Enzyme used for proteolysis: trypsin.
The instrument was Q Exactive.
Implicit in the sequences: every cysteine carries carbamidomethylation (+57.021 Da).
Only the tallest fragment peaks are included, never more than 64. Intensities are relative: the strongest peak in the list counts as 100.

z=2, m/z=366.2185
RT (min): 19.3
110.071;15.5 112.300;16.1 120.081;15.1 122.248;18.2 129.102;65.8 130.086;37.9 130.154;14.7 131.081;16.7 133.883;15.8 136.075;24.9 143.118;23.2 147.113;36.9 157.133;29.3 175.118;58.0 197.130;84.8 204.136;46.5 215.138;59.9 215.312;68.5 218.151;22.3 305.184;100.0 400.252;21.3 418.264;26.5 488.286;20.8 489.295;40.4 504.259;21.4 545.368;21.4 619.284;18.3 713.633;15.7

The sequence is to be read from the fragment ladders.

The precursor at m/z 366.2185 with charge 2+ has a neutral mass of 730.422 Da.

y series | from C-terminus | start H2O + H+ (19.018):
y1 147.113: +128.095 = K
y2 204.136: +57.023 = G
y3 305.184: +101.048 = T
y4 418.264: +113.080 = L/I
y5 489.295: +71.031 = A
The last y ion falls 242.13 short of MH+, which corresponds to a mass that would fit E + L/I, or K + N

These singly charged ions give only part of the sequence: <242.13>ALTGK. Leu and Ile weigh the same, so both are written L.

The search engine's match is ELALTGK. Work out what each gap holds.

- EL: calculated 242.127, observed 242.13
Whole peptide: calculated 730.423 Da, measured 730.422.

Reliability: firm, 99%
Ion assignments:
* 129.10 = y1-H2O
* 130.09 = y1-NH3
* 147.11 = y1
* 204.14 = y2
* 215.14 = a2
* 305.18 = y3
* 400.25 = y4-H2O
* 418.26 = y4
* 489.30 = y5